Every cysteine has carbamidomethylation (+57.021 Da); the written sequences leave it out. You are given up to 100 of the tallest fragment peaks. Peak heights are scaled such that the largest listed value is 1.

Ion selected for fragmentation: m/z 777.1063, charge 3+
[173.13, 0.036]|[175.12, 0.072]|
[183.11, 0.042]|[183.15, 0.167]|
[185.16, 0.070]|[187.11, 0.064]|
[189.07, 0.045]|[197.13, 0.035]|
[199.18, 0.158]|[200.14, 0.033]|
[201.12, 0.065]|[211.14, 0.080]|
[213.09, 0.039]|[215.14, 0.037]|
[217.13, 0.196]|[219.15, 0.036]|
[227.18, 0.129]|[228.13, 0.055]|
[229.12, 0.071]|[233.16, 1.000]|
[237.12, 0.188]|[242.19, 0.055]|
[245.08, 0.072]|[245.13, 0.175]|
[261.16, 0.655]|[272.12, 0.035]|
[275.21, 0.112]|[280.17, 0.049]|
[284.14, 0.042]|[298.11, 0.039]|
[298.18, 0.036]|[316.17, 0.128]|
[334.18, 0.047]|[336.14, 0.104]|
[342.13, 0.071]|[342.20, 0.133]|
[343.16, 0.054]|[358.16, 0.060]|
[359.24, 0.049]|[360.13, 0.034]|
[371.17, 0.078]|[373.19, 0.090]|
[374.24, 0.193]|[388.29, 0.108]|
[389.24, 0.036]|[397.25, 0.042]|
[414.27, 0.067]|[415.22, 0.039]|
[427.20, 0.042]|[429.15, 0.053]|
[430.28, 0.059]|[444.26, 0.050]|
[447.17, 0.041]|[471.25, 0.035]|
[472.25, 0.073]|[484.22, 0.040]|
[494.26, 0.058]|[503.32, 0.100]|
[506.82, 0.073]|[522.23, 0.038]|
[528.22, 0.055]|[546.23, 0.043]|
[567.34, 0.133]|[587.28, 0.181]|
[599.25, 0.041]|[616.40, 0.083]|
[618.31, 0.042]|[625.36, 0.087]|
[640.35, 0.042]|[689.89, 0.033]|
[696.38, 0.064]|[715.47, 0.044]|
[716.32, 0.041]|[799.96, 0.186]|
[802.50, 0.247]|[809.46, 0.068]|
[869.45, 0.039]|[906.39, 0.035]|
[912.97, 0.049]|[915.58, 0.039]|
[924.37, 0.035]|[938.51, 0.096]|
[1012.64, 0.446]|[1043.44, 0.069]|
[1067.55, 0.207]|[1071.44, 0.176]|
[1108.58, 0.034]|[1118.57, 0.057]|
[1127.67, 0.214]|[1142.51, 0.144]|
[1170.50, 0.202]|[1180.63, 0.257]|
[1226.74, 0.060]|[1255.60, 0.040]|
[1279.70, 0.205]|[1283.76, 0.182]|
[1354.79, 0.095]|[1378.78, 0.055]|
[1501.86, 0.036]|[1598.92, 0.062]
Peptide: FILLDEPFAGVDPISVIDIKK
ID confidence: 0.99
Alternatives: none
Monoisotopic mass: 2328.2981 Da; Precursor error: -0.4 ppm; Intensity explained: 50%; Bond coverage: 16 of 20; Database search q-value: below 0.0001; Protein: Lipopolysaccharide export system ATP-binding protein LptB (VSAL_I0499, B6EMA3); Location: 158-178; Order not fixed by the main ion series: F1-I2, L4-E6
Annotated peaks:
228.13 int AGV
233.16 a2
261.16 b2
272.12 int GVD
275.21 y2
280.17 int PIS-H2O
298.18 int PIS
316.17 int PFA
342.13 int DEP
342.20 int LLD
343.16 int AGVD
358.16 int LDE
373.19 int PFAG
374.24 b3
388.29 y3
397.25 int PISV
415.22 int SVID
471.25 int LLDE
472.25 int PFAGV
503.32 y4
506.82 y9^2+
587.28 int PFAGVD
616.40 y5
625.36 int PISVID
715.47 y6
799.96 y15^2+
802.50 y7
915.58 y8
1012.64 y9
1127.67 y10
1226.74 y11
1283.76 y12
1354.79 y13
1501.86 y14
1598.92 y15

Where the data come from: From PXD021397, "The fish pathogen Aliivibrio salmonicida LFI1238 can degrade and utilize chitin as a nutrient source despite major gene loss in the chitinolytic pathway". The sample was sourced from Aliivibrio salmonicida LFI1238. Recorded for this sample: strain: LFI1238; medium: minimal medium with 1% beta-chitin as sole carbon source; time: mid-exponential phase. Digestion of the proteins employed trypsin. Fragment spectra were generated by HCD and measured on Q Exactive.